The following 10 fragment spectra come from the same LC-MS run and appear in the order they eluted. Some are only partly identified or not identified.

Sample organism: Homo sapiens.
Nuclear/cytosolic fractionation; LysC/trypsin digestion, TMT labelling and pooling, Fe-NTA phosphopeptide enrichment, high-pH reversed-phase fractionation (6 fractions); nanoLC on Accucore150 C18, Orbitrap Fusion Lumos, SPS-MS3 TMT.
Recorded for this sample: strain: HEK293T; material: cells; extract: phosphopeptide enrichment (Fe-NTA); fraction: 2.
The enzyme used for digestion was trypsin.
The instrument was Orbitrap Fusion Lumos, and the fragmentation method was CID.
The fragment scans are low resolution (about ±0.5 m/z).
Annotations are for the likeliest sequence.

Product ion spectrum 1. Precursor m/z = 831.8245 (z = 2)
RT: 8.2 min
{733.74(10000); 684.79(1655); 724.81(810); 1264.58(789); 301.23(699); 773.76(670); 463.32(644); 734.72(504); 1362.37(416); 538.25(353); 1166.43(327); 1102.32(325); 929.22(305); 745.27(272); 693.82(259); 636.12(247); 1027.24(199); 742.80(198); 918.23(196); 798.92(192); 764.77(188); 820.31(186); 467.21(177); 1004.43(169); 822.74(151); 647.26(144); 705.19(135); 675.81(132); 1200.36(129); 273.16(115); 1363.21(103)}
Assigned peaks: 463.32 is y2; 745.27 is y4; 1362.37 is y9; 301.23 is b1; 636.12 is b4; 918.23 is b6; 1200.36 is b8; 647.26 is y4-H3PO4; 929.22 is y6-H3PO4; 1264.58 is y9-H3PO4; 467.21 is b3-H3PO4; 538.25 is b4-H3PO4; 705.19 is b5-H3PO4; 820.31 is b6-H3PO4; 1102.32 is b8-H3PO4; 273.16 is a1; 1363.21 is y9 isotope
Leading candidate: [TMT6plex]-APS[Phospho]AS[Phospho]DS[Phospho]DSK[TMT6plex]
Confidence in the match: near certain
Formula: C53[13C]8H104N13[15N]2O32P3
Monoisotopic mass: 1661.6394 Da
Explained intensity: 25%
Taxon: Homo sapiens

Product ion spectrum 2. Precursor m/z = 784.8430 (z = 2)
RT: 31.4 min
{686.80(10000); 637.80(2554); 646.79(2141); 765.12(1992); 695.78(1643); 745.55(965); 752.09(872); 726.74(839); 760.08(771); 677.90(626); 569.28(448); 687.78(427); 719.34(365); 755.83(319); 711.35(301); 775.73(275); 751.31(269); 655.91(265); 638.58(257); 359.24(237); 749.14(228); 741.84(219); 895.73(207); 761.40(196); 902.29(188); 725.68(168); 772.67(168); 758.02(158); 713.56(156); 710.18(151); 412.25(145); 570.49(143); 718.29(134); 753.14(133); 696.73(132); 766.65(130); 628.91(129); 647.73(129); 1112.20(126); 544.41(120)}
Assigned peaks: 359.24 is y3; 569.28 is y5; 719.34 is y6-NH3; 412.25 is b2-H3PO4; 902.29 is b5-H3PO4; 775.73 is parent-H2O++
Leading candidate: [TMT6plex]-S[Phospho]LS[Phospho]RS[Phospho]PLPSR
Confidence in the match: very likely
Formula: C54[13C]4H105N17[15N]O26P3
Monoisotopic mass: 1567.6765 Da
Explained intensity: 6%
Taxon: Homo sapiens

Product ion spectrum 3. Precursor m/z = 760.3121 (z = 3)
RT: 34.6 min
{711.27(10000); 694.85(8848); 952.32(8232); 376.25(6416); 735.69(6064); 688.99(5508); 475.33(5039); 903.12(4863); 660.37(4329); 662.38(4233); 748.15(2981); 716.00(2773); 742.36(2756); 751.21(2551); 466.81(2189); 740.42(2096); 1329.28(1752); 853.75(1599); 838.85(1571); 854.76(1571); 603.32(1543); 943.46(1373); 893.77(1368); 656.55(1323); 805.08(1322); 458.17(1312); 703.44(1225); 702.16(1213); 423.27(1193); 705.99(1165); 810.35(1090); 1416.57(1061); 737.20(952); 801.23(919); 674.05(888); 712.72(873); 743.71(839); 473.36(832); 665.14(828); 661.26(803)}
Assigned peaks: 376.25 is y1; 475.33 is y2; 603.32 is y3; 660.37 is y4; 423.27 is y6++; 466.81 is y7++; 458.17 is b2; 674.05 is b9++; 810.35 is b12++; 838.85 is b13++; 903.12 is b14++; 952.32 is b15++; 735.69 is y12-H3PO4++; 1329.28 is b9-H2O; 665.14 is b9-H2O++; 737.20 is b11-H2O++; 801.23 is b12-H2O++; 853.75 is b14-H3PO4++; 893.77 is b14-H2O++; 943.46 is b15-H2O++; 661.26 is y4 isotope
Leading candidate: [TMT6plex]-LDSS[Phospho]DS[Phospho]DS[Phospho]ASGQGQVK[TMT6plex]
Confidence in the match: long shot
Other possibilities: [TMT6plex]-LDS[Phospho]S[Phospho]DS[Phospho]DSASGQGQVK[TMT6plex] - long shot; [TMT6plex]-LDS[Phospho]SDS[Phospho]DS[Phospho]ASGQGQVK[TMT6plex] - long shot; [TMT6plex]-LDS[Phospho]S[Phospho]DSDS[Phospho]ASGQGQVK[TMT6plex] - long shot

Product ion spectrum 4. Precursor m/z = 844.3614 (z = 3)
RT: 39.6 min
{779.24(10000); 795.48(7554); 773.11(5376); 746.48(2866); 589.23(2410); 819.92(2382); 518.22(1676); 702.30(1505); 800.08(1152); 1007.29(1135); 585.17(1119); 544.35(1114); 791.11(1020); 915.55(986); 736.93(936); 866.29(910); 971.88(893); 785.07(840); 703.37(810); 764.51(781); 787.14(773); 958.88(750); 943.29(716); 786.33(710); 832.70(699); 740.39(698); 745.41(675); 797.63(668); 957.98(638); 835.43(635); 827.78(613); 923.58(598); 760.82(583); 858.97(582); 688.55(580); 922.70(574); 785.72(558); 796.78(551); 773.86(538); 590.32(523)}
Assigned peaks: 518.22 is y5; 589.23 is y6; 702.30 is y7; 858.97 is b11++; 915.55 is b12++; 971.88 is b13++; 1007.29 is b14++; 688.55 is b9-H3PO4++; 866.29 is b12-H3PO4++; 922.70 is b13-H3PO4++; 590.32 is y6 isotope; 703.37 is y7 isotope
Leading candidate: [TMT6plex]-S[Phospho]RTS[Phospho]VQT[Phospho]EDDQLIAGQSAR
Confidence in the match: long shot
Other possibilities: [TMT6plex]-SRT[Phospho]S[Phospho]VQT[Phospho]EDDQLIAGQSAR - long shot; [TMT6plex]-S[Phospho]RT[Phospho]SVQT[Phospho]EDDQLIAGQSAR - long shot; [TMT6plex]-S[Phospho]RT[Phospho]S[Phospho]VQTEDDQLIAGQSAR - long shot

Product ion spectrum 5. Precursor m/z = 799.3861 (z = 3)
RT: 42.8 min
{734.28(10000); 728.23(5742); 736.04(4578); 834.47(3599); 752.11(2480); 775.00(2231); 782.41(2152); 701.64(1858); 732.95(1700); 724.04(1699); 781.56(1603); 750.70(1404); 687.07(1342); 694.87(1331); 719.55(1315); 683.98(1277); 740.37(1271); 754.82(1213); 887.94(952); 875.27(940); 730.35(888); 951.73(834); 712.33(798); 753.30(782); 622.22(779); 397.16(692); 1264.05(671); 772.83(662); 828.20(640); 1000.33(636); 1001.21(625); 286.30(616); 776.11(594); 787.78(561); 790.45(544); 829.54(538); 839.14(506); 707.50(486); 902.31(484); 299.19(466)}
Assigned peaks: 683.98 is y7++; 887.94 is y11++; 397.16 is b1; 622.22 is b3; 719.55 is b4; 834.47 is b5; 694.87 is b8++; 730.35 is y5-H3PO4; 790.45 is y10-H3PO4++; 839.14 is y11-H3PO4++; 951.73 is y13-H3PO4++; 736.04 is b9-H3PO4++; 875.27 is b11-H2O++
Leading candidate: [TMT6plex]-S[Phospho]PQPDPVK[TMT6plex]T[Phospho]PTSS[Phospho]K[TMT6plex]
Confidence in the match: toss-up
Other possibilities: [TMT6plex]-S[Phospho]PQPDPVK[TMT6plex]T[Phospho]PTS[Phospho]SK[TMT6plex] - long shot; [TMT6plex]-S[Phospho]PQPDPVK[TMT6plex]T[Phospho]PT[Phospho]SSK[TMT6plex] - long shot
Taxon: Homo sapiens

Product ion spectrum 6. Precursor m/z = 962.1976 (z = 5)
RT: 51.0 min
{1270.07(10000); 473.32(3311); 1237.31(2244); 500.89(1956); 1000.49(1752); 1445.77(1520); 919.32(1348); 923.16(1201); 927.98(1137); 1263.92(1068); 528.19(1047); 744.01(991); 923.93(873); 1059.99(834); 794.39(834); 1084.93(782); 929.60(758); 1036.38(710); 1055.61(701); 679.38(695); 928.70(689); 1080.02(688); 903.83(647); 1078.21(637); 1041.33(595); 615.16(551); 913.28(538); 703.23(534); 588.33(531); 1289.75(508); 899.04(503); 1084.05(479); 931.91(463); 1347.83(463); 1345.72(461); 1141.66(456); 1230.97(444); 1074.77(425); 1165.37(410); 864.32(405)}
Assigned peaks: 473.32 is y2; 588.33 is y3; 703.23 is y4; 1000.49 is y7; 500.89 is y7++; 679.38 is y8++; 744.01 is y9++; 794.39 is y10++; 1036.38 is b8; 1165.37 is b9; 1141.66 is b18++; 1289.75 is b20++
Leading candidate: [TMT6plex]-LGGDEDGYEEEEDENSRQS[Phospho]EDDDS[Phospho]ETEK[TMT6plex]PEADDPK[TMT6plex] picked at isotope +1
Confidence in the match: long shot
Other possibilities: [TMT6plex]-LGGDEDGYEEEEDENS[Phospho]RQSEDDDS[Phospho]ETEK[TMT6plex]PEADDPK[TMT6plex] picked at isotope +1 - long shot; [TMT6plex]-LGGDEDGYEEEEDENS[Phospho]RQS[Phospho]EDDDSETEK[TMT6plex]PEADDPK[TMT6plex] picked at isotope +1 - long shot

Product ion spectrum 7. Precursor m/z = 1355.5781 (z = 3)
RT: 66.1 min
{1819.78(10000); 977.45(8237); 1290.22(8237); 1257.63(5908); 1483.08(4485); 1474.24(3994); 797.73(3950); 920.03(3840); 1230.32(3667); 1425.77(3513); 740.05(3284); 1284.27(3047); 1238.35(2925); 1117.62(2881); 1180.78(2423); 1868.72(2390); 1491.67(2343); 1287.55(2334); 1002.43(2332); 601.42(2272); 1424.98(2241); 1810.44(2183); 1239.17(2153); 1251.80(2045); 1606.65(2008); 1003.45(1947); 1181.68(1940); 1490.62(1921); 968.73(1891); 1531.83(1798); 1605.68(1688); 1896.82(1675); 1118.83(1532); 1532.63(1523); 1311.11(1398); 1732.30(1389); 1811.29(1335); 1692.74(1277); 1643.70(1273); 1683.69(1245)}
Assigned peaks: 1002.43 is y9; 1117.62 is y10; 1490.62 is y13; 1605.68 is y14; 968.73 is b14++; 1810.44 is y30-H2O++; 740.05 is b11-H3PO4++; 797.73 is b12-H3PO4++; 977.45 is b15-H3PO4++; 1238.35 is b19-H3PO4++; 1424.98 is b22-H3PO4++; 1531.83 is b24-H3PO4++; 1692.74 is b26-H2O++; 1606.65 is y14 isotope
Leading candidate: [TMT6plex]-VPVRPPQQYS[Phospho]DDEDDYEDDEEDDVQNTNSALR picked at isotope +2
Confidence in the match: very likely
Formula: C162[13C]4H250N44[15N]O72P
Monoisotopic mass: 4061.7127 Da
Explained intensity: 33%
Taxon: Homo sapiens

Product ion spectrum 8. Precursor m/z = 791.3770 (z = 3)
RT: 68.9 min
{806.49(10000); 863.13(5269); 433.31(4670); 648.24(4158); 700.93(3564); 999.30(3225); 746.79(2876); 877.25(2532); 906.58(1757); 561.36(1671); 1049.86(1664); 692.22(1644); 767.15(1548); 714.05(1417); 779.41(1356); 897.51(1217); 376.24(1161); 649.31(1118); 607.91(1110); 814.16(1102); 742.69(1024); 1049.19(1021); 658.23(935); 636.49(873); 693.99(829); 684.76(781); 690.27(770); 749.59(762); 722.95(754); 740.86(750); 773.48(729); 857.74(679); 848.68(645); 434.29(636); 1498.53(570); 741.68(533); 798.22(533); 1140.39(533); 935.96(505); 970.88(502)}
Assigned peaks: 376.24 is y1; 433.31 is y2; 561.36 is y3; 648.24 is y4; 658.23 is b4; 1140.39 is b8; 1498.53 is b11; 806.49 is b12++; 863.13 is b13++; 906.58 is b14++; 970.88 is b15++; 999.30 is b16++; 607.91 is y9-H2O++; 700.93 is b11-H3PO4++; 740.86 is b11-H2O++; 814.16 is b13-H3PO4++; 897.51 is b14-H2O++; 434.29 is y2 isotope; 649.31 is y4 isotope
Leading candidate: [TMT6plex]-AEDIS[Phospho]ADEDDQILSQGK[TMT6plex]
Confidence in the match: near certain
Formula: C90[13C]8H161N22[15N]2O41P
Monoisotopic mass: 2371.1198 Da
Explained intensity: 65%
Taxon: Homo sapiens

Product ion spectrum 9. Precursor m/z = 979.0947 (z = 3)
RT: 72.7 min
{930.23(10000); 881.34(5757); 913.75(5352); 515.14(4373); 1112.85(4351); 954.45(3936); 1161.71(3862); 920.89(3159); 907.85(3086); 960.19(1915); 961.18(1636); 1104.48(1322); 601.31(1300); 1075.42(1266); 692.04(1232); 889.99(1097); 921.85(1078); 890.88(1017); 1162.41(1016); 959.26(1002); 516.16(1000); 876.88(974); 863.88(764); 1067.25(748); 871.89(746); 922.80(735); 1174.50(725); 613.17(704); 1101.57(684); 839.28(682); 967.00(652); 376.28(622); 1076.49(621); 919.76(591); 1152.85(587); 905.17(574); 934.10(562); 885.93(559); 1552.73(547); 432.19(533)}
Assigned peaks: 960.19 is y8; 1552.73 is y13; 930.23 is y16++; 1161.71 is y20++; 432.19 is b2; 613.17 is b3; 839.28 is b5; 1075.42 is b7; 515.14 is b3-H3PO4 or y9-H3PO4++; 1104.48 is y19-NH3++ or y19-H2O++; 1112.85 is y19++ or y20-H3PO4++; 1076.49 is b7 isotope
Leading candidate: [TMT6plex]-SDT[Phospho]PEVHPPLPISQS[Phospho]PENESNDR picked at isotope +1
Confidence in the match: toss-up
Other possibilities: [TMT6plex]-S[Phospho]DTPEVHPPLPISQS[Phospho]PENESNDR picked at isotope +1 - long shot

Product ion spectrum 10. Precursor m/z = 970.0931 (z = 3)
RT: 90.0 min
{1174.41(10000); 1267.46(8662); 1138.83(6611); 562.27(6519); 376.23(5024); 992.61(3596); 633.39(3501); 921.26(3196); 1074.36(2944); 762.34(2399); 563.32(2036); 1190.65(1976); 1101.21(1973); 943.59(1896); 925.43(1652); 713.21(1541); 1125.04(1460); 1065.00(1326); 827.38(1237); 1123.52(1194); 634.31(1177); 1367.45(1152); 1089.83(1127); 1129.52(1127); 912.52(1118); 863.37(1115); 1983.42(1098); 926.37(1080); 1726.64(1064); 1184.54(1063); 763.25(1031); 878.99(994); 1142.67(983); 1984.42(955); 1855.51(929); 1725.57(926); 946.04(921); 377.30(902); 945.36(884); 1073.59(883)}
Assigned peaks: 376.23 is y1; 562.27 is y2; 633.39 is y3; 762.34 is y4; 925.43 is y5; 1190.65 is y17++; 827.38 is b6; 1123.52 is b8; 1367.45 is b10; 1725.57 is b13; 863.37 is b13++; 992.61 is b15++; 1074.36 is b16++; 1138.83 is b17++; 1174.41 is b18++; 1267.46 is b19++; 878.99 is b14-H3PO4++; 943.59 is b15-H3PO4++; 1065.00 is b16-H2O++; 1129.52 is b17-H2O++; 1125.04 is b18-H3PO4++; 377.30 is y1 isotope; 563.32 is y2 isotope; 634.31 is y3 isotope; 763.25 is y4 isotope; 926.37 is y5 isotope; 1726.64 is b13 isotope
Leading candidate: [TMT6plex]-ALDALNT[Phospho]DDENDEEEYEAWK[TMT6plex]
Confidence in the match: near certain
Formula: C116[13C]8H185N26[15N]2O50P
Monoisotopic mass: 2907.2741 Da
Explained intensity: 81%
Taxon: Homo sapiens